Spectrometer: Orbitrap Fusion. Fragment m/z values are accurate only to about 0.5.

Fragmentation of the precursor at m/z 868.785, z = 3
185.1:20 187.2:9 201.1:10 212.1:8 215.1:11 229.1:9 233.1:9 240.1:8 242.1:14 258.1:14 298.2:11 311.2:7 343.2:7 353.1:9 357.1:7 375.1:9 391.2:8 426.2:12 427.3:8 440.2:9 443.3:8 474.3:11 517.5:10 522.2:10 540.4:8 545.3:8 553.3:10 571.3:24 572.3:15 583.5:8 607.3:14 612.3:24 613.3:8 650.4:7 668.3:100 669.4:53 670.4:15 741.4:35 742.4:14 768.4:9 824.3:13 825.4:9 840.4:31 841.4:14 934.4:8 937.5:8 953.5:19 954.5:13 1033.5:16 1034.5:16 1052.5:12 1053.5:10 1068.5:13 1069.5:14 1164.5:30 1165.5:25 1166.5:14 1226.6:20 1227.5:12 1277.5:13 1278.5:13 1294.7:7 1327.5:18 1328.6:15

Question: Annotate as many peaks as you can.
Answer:
y1 185.1
b2 242.1
y2 298.2
b6++ 353.1
y3 426.2
b9++ 517.5
b5 607.3
y4 612.3
y4 isotope 613.3
y5 741.4
y5 isotope 742.4
y6 840.4
y6 isotope 841.4
y7 953.5
y7 isotope 954.5
b9 1033.5
y8 1068.5
b10 1164.5
b10 isotope 1165.5
y10 1226.6
y10 isotope 1227.5
b11 1277.5
b11 isotope 1278.5
y11 1327.5
y11 isotope 1328.6

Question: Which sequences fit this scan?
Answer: LQVEHPVTEMITGTDLVEWQLR(+10.01) [confident, 99%]

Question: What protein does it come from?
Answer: Methylcrotonoyl-CoA carboxylase subunit alpha, mitochondrial (MCCC1, Q96RQ3), residues 340 to 361.